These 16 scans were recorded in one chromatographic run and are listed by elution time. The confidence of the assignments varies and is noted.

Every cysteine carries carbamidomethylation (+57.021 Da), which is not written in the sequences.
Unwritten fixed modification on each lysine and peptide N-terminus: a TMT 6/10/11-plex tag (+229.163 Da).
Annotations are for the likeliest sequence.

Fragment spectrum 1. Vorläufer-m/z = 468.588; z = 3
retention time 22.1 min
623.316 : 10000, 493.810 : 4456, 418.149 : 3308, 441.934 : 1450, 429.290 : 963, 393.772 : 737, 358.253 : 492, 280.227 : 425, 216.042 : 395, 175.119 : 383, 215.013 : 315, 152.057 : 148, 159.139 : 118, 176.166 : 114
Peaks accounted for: y(1) (175.12) | y(2) (418.15) | b(2) 2+ (358.25) | b(3) 2+ (393.77) | b(4) 2+ (429.29) | b(5) 2+ (493.81) | imm(Y(ph)) (216.04)
Call: KQAAEY[+79.9663]R
Estimated confidence: secure, 98%

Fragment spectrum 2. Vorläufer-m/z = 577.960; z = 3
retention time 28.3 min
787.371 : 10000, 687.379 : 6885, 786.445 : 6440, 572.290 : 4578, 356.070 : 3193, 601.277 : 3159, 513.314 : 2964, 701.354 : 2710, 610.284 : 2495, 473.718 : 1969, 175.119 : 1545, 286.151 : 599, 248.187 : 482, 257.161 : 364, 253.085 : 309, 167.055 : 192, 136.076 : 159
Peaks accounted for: y(1) (175.12) | y(4) (513.31) | y(4) 2+ (257.16) | y(6) (687.38) | y(7) (786.45) | b(5) 2+ (473.72) | b(8) 2+ (610.28) | y(2)-NH3 (286.15) | b(8)-H2O 2+ (601.28) | precursor-NH3 3+ (572.29) | imm(Y) (136.08)
Call: TY[+79.9663]RSEVSSPIQR
Estimated confidence: probable, 85%

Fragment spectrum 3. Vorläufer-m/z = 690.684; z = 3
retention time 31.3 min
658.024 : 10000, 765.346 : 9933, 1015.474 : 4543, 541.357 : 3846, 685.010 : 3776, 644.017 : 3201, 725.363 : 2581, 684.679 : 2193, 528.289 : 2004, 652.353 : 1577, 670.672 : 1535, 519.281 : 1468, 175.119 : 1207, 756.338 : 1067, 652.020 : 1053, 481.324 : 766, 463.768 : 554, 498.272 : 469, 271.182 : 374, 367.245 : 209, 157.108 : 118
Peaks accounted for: y(1) (175.12) | y(4) (541.36) | y(4) 2+ (271.18) | y(7) 2+ (463.77) | y(8) 2+ (528.29) | b(6) (1015.47) | b(10) 2+ (765.35) | y(1)-H2O (157.11) | y(8)-H2O 2+ (519.28) | b(10)-H2O 2+ (756.34) | precursor-H3PO4 3+ (658.02) | precursor-H2O 3+ (684.68) | precursor-NH3 3+ (685.01) | int(PIR) (367.25)
Call: ISY[+79.9663]VQDENRDPIRR
Estimated confidence: probable, 90%

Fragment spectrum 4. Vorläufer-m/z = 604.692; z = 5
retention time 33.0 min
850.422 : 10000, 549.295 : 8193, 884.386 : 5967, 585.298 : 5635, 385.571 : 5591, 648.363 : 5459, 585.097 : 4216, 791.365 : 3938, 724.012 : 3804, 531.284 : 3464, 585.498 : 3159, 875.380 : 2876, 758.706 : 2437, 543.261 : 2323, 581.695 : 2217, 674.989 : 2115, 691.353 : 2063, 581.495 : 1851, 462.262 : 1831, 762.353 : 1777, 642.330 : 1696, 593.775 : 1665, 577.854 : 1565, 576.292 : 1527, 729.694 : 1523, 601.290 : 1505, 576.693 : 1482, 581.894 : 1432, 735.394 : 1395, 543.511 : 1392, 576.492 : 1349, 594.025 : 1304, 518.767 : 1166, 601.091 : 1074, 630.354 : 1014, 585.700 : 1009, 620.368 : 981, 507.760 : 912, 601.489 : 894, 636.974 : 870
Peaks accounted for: y(8) 2+ (577.85) | y(8) 3+ (385.57) | y(13) 3+ (636.97) | y(14) 3+ (674.99) | y(15) 3+ (724.01) | y(16) 3+ (762.35) | y(17) 3+ (791.37) | b(2) (462.26) | b(3) (549.30) | b(4) (648.36) | b(5) (735.39) | b(6) (850.42) | b(3)-H2O (531.28) | b(4)-H2O (630.35) | b(13)-H3PO4 2+ (884.39) | a(4) (620.37) | precursor-H3PO4 5+ (585.10) | precursor-H2O 5+ (601.09) | precursor-NH3 5+ (601.29) | precursor-H3PO4 5+ isotope (585.30) | precursor-H3PO4 5+ 2nd isotope (585.50) | precursor-H3PO4 5+ 3rd isotope (585.70) | precursor-NH3 5+ isotope (601.49)
Call: TMSVSDFNY[+79.9663]SRTS[+79.9663]PSKRPNAR
Estimated confidence: uncertain, 50%
Other possibilities: TMSVSDFNYS[+79.9663]RTS[+79.9663]PSKRPNAR (outside chance, 10%); TMSVSDFNYSRT[+79.9663]S[+79.9663]PSKRPNAR (outside chance, 10%); TMSVSDFNY[+79.9663]S[+79.9663]RTSPSKRPNAR (outside chance, 5%)

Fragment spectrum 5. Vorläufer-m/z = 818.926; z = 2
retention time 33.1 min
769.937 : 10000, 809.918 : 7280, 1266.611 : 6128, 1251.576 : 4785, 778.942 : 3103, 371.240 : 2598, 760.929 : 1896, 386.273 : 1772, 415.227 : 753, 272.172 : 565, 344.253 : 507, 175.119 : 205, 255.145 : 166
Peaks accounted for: y(1) (175.12) | y(2) (272.17) | y(3) (371.24) | y(11) (1251.58) | b(1) (386.27) | b(9) (1266.61) | y(2)-NH3 (255.15) | precursor-H3PO4 2+ (769.94) | precursor-H2O 2+ (809.92)
Call: RPGPGTLY[+79.9663]DVPR
Estimated confidence: probable, 90%

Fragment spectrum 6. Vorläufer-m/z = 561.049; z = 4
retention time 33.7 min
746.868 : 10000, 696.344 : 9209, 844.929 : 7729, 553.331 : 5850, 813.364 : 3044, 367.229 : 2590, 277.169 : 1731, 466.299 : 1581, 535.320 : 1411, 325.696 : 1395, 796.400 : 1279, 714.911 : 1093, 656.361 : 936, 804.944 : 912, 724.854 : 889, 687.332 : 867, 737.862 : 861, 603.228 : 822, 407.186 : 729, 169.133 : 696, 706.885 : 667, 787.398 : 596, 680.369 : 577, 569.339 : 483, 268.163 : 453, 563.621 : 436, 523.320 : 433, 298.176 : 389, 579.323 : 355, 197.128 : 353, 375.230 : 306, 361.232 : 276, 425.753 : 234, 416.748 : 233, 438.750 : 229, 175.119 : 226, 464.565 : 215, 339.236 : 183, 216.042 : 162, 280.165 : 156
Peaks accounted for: y(1) (175.12) | y(4) (603.23) | y(6) (813.36) | y(6) 2+ (407.19) | y(11) 2+ (696.34) | y(11) 3+ (464.57) | y(12) 2+ (746.87) | y(13) 2+ (796.40) | y(14) 2+ (844.93) | y(14) 3+ (563.62) | b(1) (367.23) | b(2) (466.30) | b(3) (553.33) | b(3) 2+ (277.17) | b(4) 2+ (325.70) | b(5) 2+ (375.23) | b(6) 2+ (425.75) | b(11) 2+ (714.91) | y(12)-H2O 2+ (737.86) | y(13)-H2O 2+ (787.40) | b(3)-H2O (535.32) | b(3)-H2O 2+ (268.16) | b(6)-H2O 2+ (416.75) | a(1) (339.24) | int(PV-CO) (169.13) | int(PV) (197.13) | int(PVT-H2O) (280.17) | int(PVT) (298.18) | int(PPREV) (579.32) | imm(Y(ph)) (216.04)
Call: HVSPVTPPREVPIY[+79.9663]ANR
Estimated confidence: secure, 99%

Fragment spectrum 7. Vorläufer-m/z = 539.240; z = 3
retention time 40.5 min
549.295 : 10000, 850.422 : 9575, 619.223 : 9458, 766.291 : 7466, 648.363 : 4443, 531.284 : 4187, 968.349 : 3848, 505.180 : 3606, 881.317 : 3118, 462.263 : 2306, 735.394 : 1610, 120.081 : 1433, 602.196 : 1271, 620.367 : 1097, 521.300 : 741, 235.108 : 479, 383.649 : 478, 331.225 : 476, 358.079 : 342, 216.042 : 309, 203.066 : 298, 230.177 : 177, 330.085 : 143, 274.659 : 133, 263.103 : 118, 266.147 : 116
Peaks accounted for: y(3) (505.18) | y(4) (619.22) | y(5) (766.29) | y(5) 2+ (383.65) | y(6) (881.32) | y(7) (968.35) | b(2) (462.26) | b(3) (549.30) | b(4) (648.36) | b(5) (735.39) | b(6) (850.42) | y(4)-NH3 (602.20) | b(3)-H2O (531.28) | a(3) (521.30) | a(4) (620.37) | int(SD) (203.07) | int(DF-CO) (235.11) | int(DF) (263.10) | int(NY[+79.9663]-CO) (330.09) | int(NY[+79.9663]) (358.08) | imm(F) (120.08) | imm(Y(ph)) (216.04)
Call: TMSVSDFNY[+79.9663]SR
Estimated confidence: secure, 99%

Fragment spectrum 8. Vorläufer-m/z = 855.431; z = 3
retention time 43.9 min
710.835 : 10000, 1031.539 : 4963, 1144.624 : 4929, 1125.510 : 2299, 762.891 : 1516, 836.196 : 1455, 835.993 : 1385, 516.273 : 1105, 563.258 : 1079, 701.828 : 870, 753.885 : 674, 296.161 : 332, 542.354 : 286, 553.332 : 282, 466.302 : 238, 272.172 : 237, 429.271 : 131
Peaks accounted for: y(2) (272.17) | y(9) (1125.51) | y(9) 2+ (563.26) | y(12) 2+ (710.84) | b(2) (466.30) | b(3) (553.33) | b(7) (1031.54) | b(7) 2+ (516.27) | b(8) (1144.62) | y(12)-H2O 2+ (701.83) | int(PPT) (296.16)
Call: HVSISYDIPPTPGNTY[+79.9663]QIPR
Estimated confidence: probable, 85%

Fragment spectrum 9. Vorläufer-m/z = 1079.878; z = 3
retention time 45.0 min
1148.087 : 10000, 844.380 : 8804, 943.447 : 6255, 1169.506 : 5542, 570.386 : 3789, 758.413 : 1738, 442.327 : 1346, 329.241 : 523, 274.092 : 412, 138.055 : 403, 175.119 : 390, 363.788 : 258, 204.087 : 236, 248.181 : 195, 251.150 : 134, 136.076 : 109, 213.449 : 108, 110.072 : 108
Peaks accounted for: y(1) (175.12) | y(6) (844.38) | y(7) (943.45) | b(1) (329.24) | b(2) (442.33) | b(3) (570.39) | b(13) 2+ (758.41) | b(20) 2+ (1148.09) | y(9)-NH3 (1169.51) | int(HL) (251.15) | imm(H) (110.07) | imm(Y) (136.08)
Call: VIQPHGGGSNPLEGTQHLQDVPY[+79.9663]VMVR
Estimated confidence: probable, 90%

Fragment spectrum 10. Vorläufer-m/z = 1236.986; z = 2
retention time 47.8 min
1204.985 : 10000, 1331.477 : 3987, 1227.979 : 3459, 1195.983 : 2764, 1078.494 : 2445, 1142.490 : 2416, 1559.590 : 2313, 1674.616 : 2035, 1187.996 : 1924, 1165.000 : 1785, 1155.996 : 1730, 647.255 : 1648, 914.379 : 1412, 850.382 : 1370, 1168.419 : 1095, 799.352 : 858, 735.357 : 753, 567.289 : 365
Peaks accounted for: y(5) (647.26) | y(10) (1168.42) | y(11) (1331.48) | y(13) (1559.59) | y(14) (1674.62) | b(5) (799.35) | b(6) (914.38) | b(8) (1142.49) | b(6)-CH4SO (850.38) | b(8)-CH4SO (1078.49) | precursor-H3PO4 2+ (1188.00) | precursor-CH4SO 2+ (1204.99) | precursor-H2O 2+ (1227.98)
Call: SM[+15.9949]GYDDLDYGMMSDY[+79.9663]GTAR
Estimated confidence: probable, 90%

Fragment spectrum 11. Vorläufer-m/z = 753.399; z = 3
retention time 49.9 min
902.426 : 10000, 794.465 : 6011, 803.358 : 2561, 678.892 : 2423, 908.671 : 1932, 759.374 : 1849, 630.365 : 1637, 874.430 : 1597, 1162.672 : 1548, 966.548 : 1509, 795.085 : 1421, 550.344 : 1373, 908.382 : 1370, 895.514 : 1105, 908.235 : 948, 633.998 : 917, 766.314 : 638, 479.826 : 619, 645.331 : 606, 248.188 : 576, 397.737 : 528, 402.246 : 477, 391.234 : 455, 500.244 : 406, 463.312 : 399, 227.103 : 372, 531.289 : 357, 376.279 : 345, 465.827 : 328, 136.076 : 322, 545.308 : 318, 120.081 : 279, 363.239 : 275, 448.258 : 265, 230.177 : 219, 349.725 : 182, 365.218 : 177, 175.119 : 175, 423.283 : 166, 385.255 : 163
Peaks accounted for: y(1) (376.28) | y(2) (463.31) | y(3) (550.34) | y(5) (794.47) | y(5) 2+ (397.74) | y(6) (895.51) | y(6) 2+ (448.26) | y(7) (966.55) | y(9) (1162.67) | y(10) 2+ (630.37) | y(11) 2+ (678.89) | b(5) (803.36) | b(6) (902.43) | a(6) (874.43) | int(PPVA) (365.22) | int(VPPP) (391.23) | imm(F) (120.08) | imm(Y) (136.08)
Call: VSSGY[+79.9663]VPPPVATPFSSK
Estimated confidence: secure, 99%

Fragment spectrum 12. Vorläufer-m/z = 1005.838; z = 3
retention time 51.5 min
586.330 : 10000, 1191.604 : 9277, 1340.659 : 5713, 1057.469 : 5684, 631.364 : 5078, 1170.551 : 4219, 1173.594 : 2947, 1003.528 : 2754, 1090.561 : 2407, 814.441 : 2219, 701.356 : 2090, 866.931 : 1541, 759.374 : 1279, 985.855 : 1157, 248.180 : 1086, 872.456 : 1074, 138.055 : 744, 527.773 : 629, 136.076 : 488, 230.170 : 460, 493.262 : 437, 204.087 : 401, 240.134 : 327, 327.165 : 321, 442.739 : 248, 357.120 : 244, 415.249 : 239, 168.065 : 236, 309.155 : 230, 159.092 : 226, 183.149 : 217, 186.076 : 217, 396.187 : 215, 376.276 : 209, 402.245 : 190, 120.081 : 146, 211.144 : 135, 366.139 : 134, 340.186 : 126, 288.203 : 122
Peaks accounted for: y(2) (288.20) | y(3) (402.25) | y(5) (586.33) | y(6) (701.36) | y(7) (814.44) | y(8) (1057.47) | y(9) (1170.55) | y(11) (1340.66) | b(5) (631.36) | b(9) (1003.53) | b(10) (1090.56) | b(11) (1191.60) | b(11)-H2O (1173.59) | int(PAA) (240.13) | int(PAAS) (327.17) | int(IY[+79.9663]) (357.12) | imm(Y) (136.08) | whole tag (230.17)
Call: AASTAPSSTSTPAASSAGLIY[+79.9663]IDPSNLR
Estimated confidence: probable, 90%

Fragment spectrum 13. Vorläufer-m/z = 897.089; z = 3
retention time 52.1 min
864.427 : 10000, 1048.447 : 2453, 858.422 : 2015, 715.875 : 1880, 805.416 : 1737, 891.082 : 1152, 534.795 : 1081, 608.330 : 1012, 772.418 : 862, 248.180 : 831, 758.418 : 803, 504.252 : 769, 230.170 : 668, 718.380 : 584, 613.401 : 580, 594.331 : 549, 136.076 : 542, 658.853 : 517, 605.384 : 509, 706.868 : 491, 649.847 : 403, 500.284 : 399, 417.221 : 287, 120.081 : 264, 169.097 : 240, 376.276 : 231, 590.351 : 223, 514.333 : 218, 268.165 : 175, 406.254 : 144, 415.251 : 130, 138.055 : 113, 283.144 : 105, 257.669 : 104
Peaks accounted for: y(4) (417.22) | y(5) (504.25) | y(7) (718.38) | y(8) (805.42) | y(9) (1048.45) | b(2) (514.33) | b(2) 2+ (257.67) | b(3) (613.40) | b(5) 2+ (406.25) | b(7) 2+ (500.28) | b(8)-H3PO4 2+ (534.80) | b(9)-H3PO4 2+ (608.33) | b(10)-H3PO4 2+ (658.85) | b(11)-H3PO4 2+ (715.88) | b(12)-H3PO4 2+ (772.42) | precursor-H3PO4 3+ (864.43) | precursor-H2O 3+ (891.08) | imm(F) (120.08) | imm(Y) (136.08) | whole tag (230.17)
Call: QRVPTGMS[+79.9663]FTNIY[+79.9663]STLSGQGR
Estimated confidence: probable, 95%

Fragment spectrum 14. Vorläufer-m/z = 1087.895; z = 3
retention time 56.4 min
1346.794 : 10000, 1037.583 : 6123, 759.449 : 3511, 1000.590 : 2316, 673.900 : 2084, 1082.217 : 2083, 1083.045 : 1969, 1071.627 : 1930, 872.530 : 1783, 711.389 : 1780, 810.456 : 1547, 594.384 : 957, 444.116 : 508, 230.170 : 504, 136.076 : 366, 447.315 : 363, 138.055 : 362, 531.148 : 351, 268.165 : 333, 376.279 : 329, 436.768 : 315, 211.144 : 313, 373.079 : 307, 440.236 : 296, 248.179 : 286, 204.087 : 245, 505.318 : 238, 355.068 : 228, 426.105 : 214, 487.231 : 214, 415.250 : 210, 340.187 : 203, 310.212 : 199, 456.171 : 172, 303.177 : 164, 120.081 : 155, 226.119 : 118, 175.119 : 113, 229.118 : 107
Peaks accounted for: y(1) (175.12) | y(2) (303.18) | y(3) (440.24) | y(6) (711.39) | y(7) (810.46) | y(10) (1037.58) | y(13) (1346.79) | y(13) 2+ (673.90) | b(5) (759.45) | b(6) (872.53) | b(7) (1000.59) | b(8) (1071.63) | precursor-NH3 3+ (1082.22) | int(PL) (211.14) | int(QP) (226.12) | int(PLV) (310.21) | int(EY[+79.9663]-H2O) (355.07) | int(EY[+79.9663]) (373.08) | int(AEY[+79.9663]-H2O) (426.11) | int(AEY[+79.9663]) (444.12) | int(SAEY[+79.9663]) (531.15) | imm(Y) (136.08) | whole tag (230.17)
Call: EVTTVLQADSAEY[+79.9663]AQPLVGGIVGTLHQR
Estimated confidence: favoured, 75%
Other possibilities: EVTTVLQADS[+79.9663]AEYAQPLVGGIVGTLHQR (outside chance, 15%)

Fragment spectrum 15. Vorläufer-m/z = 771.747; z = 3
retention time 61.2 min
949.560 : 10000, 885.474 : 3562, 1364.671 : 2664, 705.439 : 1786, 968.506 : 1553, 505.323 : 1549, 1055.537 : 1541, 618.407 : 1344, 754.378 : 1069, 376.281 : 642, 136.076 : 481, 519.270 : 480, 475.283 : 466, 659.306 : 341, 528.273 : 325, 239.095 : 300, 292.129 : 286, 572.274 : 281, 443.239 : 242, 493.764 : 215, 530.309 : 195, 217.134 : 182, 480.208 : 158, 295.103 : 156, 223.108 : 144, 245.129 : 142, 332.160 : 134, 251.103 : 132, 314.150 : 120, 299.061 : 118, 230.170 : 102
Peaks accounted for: y(1) (376.28) | y(2) (505.32) | y(3) (618.41) | y(4) (705.44) | y(6) (949.56) | y(6) 2+ (475.28) | b(2) (572.27) | b(3) (659.31) | b(5) (885.47) | b(9) (1364.67) | y(7)-H2O 2+ (530.31) | b(4)-H2O (754.38) | b(6)-H2O (968.51) | b(7)-H2O (1055.54) | int(PF-CO) (217.13) | int(SY-CO) (223.11) | int(PF) (245.13) | int(SY) (251.10) | int(YQ) (292.13) | imm(Y) (136.08) | whole tag (230.17)
Call: Y[+79.9663]VSLITSYQPFSLEK
Estimated confidence: secure, 99%

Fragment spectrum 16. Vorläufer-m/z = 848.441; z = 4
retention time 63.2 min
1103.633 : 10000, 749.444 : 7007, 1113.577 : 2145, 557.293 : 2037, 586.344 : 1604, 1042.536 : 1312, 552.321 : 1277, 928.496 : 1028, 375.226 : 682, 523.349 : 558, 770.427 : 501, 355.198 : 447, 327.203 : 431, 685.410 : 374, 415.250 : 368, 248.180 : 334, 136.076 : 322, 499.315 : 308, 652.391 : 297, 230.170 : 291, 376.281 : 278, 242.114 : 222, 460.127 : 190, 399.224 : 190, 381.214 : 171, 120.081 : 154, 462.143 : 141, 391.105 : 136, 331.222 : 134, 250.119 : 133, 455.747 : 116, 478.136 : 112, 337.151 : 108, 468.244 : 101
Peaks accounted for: y(1) (376.28) | y(2) (523.35) | y(3) (652.39) | y(4) (749.44) | y(4) 2+ (375.23) | y(8) (1103.63) | y(8) 2+ (552.32) | b(1) (331.22) | b(3) (499.32) | b(4) (586.34) | b(6) (770.43) | b(8) (928.50) | b(9) (1042.54) | b(10) (1113.58) | int(PSG) (242.11) | int(PSGL) (355.20) | int(FY[+79.9663]) (391.11) | int(PSTL) (399.22) | int(AFY[+79.9663]) (462.14) | imm(F) (120.08) | imm(Y) (136.08) | whole tag (230.17)
Call: TPASPSSANAFY[+79.9663]SLSPSTLVPSGLPEFK
Estimated confidence: uncertain, 40%
Other possibilities: TPASPSSANAFYSLS[+79.9663]PSTLVPSGLPEFK (outside chance, 30%); TPASPSSANAFYSLSPS[+79.9663]TLVPSGLPEFK (outside chance, 5%); TPASPSSANAFYS[+79.9663]LSPSTLVPSGLPEFK (outside chance, 5%)

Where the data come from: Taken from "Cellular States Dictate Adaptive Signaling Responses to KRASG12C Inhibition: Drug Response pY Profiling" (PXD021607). Material from Homo sapiens was analysed. Sample details: material: KRAS G12C lung cancer cell lines; genotype: KRAS G12C; extract: phosphotyrosine peptide enrichment (anti-pY-1000 and IMAC). The peptides result from digestion with trypsin. Instrument of acquisition: Q Exactive.